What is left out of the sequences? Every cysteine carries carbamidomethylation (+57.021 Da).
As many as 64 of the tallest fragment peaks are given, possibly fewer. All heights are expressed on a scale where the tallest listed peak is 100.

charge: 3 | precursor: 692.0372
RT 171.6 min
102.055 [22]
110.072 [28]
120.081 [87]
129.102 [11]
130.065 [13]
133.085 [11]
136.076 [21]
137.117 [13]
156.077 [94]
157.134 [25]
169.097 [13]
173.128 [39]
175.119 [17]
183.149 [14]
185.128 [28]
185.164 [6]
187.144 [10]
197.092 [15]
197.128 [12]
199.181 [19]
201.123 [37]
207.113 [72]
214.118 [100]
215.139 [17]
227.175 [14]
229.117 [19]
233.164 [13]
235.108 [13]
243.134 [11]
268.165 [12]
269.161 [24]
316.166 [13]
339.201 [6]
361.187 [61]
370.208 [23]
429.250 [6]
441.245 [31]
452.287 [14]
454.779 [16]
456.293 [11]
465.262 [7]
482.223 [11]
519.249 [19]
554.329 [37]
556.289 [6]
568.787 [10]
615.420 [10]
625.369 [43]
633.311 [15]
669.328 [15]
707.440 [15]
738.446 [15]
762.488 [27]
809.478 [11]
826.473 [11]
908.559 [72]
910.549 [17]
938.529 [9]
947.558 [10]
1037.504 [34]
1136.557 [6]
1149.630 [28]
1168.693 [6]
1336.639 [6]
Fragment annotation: 156.077 = y1 +H; 269.161 = y2 +L; 370.208 = y3 +T; 441.245 = y4 +A; 554.329 = y5 +L; 625.369 = y6 +A; 738.446 = y7 +I; 809.478 = y8 +A; 938.529 = y9 +E; 201.123 = b2 +LS; 556.289 = b5 +FAH; 1037.504 = b10; 519.249 = b10 2+; 1136.557 = b11 +V; 568.787 = b11 2+; 633.311 = b12 2+ +E; 1336.639 = b13 +A; 173.128 = a2; 482.223 = internal PPSAE; 102.055 = immonium E; 110.072 = immonium H; 120.081 = immonium F
Proposed sequence: LSFAHPPSAEVEAIALATLH - 0.99
PTMs: none
Molecular formula: C95H148N24O28
Calculated monoisotopic mass: 2073.0895 Da
Precursor error: +0.1 ppm
Explained intensity: 42%
Backbone bonds with an ion: 12 of 19
Protein: Phosphoribosylformylglycinamidine synthase (PFAS, O15067)
Protein positions: 127-146
Species: Homo sapiens
Order not fixed by the main ion series: L1-S2, F3-H5, P6-E10

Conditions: Species sampled: Homo sapiens. Experimental condition: material: formalin-fixed paraffin-embedded tumor tissue; clinical group: diffuse large B-cell lymphoma; mixed: patient tumor and super-SILAC cell line standard; extract: tryptic peptides, strong anion exchange fractionation. The experiment used HCD for fragmentation.